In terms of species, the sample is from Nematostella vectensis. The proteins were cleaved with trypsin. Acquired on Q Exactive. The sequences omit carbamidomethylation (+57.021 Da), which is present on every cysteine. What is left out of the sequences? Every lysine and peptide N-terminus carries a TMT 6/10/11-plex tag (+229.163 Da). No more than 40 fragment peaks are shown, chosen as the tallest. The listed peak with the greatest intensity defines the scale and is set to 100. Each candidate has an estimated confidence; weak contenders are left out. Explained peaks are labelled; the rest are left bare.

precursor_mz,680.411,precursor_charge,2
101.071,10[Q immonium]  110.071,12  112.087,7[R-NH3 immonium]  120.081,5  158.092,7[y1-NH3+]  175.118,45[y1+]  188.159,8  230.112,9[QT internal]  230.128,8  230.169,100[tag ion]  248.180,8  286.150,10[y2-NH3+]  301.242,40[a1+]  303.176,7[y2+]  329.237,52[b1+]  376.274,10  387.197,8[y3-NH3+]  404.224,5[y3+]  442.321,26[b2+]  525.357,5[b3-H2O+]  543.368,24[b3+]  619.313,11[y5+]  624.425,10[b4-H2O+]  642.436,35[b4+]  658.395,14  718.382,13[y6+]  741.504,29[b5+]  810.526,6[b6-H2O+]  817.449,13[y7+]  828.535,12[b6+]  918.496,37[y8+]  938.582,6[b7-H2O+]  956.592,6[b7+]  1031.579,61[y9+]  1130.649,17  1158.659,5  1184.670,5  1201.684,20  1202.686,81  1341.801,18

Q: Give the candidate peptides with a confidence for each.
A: VLTVVSQTQR [near certain, 99%]

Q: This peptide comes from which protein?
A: Large ribosomal subunit protein uL29 (NEMVEDRAFT_v1g246818, A7SQT2), residues 57 to 66.